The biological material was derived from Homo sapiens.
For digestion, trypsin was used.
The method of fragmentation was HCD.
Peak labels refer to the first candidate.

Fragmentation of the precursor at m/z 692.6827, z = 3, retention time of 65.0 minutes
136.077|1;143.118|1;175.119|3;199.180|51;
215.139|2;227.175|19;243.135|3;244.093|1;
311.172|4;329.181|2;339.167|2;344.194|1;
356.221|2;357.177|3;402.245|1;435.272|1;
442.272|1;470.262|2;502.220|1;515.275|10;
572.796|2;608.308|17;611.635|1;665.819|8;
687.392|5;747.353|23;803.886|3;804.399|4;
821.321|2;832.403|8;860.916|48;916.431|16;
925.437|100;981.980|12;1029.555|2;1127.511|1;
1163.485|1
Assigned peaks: 136.077: imm. Y, 175.119: y1, 199.180: a2, 215.139: internal IE-CO, 227.175: b2, 243.135: internal IE, 244.093: internal EGG, 344.194: y5²⁺, 356.221: b3, 357.177: internal IEGG, 402.245: y3, 470.262: b5, 515.275: y8²⁺, 608.308: y10²⁺, 665.819: y11²⁺, 687.392: y5, 747.353: y12²⁺, 803.886: y13²⁺, 832.403: y14²⁺, 860.916: y15²⁺, 916.431: y16-H2O²⁺, 925.437: y16²⁺, 981.980: y17²⁺
Plausible peptides:
1. IIEGGIYDADLNDERVQR [0.99]
Intensity explained: 93% | Species: Homo sapiens | Observed mass: 2075.026 Da